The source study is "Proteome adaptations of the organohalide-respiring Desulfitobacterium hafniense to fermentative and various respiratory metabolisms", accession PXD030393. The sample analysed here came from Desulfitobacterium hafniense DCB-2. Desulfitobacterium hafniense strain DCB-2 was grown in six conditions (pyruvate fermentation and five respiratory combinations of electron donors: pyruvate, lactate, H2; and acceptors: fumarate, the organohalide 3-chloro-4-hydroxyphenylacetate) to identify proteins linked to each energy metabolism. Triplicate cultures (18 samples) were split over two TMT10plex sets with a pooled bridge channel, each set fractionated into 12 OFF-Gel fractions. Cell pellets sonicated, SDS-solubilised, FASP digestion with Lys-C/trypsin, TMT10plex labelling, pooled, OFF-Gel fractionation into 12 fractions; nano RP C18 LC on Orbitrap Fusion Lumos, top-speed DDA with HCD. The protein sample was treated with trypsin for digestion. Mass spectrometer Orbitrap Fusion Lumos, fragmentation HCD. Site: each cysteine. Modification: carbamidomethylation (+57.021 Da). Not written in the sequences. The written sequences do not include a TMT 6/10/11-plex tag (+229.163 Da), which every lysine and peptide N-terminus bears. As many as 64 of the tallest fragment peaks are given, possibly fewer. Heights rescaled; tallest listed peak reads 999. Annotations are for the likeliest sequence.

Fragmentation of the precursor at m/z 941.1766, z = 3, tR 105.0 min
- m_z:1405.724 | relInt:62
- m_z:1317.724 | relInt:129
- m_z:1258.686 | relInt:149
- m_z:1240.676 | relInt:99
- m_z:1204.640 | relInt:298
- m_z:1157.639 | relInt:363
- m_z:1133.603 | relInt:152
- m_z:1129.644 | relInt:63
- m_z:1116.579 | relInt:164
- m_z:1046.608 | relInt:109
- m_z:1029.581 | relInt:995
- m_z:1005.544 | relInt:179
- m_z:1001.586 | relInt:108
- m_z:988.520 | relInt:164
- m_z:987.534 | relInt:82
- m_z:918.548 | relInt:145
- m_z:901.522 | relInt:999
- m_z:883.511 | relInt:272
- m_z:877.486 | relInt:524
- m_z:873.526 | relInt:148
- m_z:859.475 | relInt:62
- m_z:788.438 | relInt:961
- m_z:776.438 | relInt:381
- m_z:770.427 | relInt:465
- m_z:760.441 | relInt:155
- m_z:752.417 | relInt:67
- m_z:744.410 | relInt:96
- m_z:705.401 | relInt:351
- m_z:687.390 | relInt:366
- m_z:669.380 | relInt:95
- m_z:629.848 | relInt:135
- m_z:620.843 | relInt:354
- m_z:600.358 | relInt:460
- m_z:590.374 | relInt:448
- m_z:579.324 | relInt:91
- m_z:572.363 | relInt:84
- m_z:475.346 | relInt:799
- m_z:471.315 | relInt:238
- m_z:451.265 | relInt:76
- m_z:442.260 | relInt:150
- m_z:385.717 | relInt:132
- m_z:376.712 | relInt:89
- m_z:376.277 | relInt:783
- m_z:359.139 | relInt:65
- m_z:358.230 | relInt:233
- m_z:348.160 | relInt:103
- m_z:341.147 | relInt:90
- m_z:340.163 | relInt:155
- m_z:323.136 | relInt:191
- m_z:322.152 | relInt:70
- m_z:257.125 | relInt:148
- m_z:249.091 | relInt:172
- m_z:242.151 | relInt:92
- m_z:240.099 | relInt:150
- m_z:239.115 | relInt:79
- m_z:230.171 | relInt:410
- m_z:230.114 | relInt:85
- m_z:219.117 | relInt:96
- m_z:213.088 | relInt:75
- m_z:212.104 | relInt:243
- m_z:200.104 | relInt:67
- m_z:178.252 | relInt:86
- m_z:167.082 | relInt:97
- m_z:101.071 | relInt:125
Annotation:
  376.28 y1 +K
  475.35 y2 +V
  590.37 y3 +D
  705.40 y4 +D
  776.44 y5 +A
  877.49 y6 +T
  1005.54 y7 +Q
  1133.60 y8 +Q
  1204.64 y9 +A
  1317.72 y10 +L
  358.23 b1 +Q
  471.32 b2 +L
  600.36 b3 +E
  687.39 b4 +S
  788.44 b5 +T
  901.52 b6 +L
  1029.58 b7 +Q
  1157.64 b8 +Q
  1258.69 b9 +T
  1405.72 b10 +M[+15.9949]
  859.48 y6-H2O
  987.53 y7-H2O
  988.52 y7-NH3
  1116.58 y8-NH3
  669.38 b4-H2O
  770.43 b5-H2O
  883.51 b6-H2O
  1240.68 b9-H2O
  572.36 a3
  760.44 a5
  873.53 a6
  1001.59 a7
  1129.64 a8
  200.10 internal AQ
  212.10 internal QT-H2O
  230.11 internal QT
  242.15 internal LQ
  249.09 internal TM[+15.9949]
  257.13 internal QQ
  348.16 internal TM[+15.9949]V
  101.07 Q immonium
  230.17 whole tag
Putative IDs:
#1 QLESTLQQTM[+15.9949]VLAQQTADDVK (99%)
Elemental formula: C114[13C]8H207N29[15N]2O42S; Bonds covered: 20 of 20; Observed mass: 2820.508 Da; Residues whose order the peaks leave open: none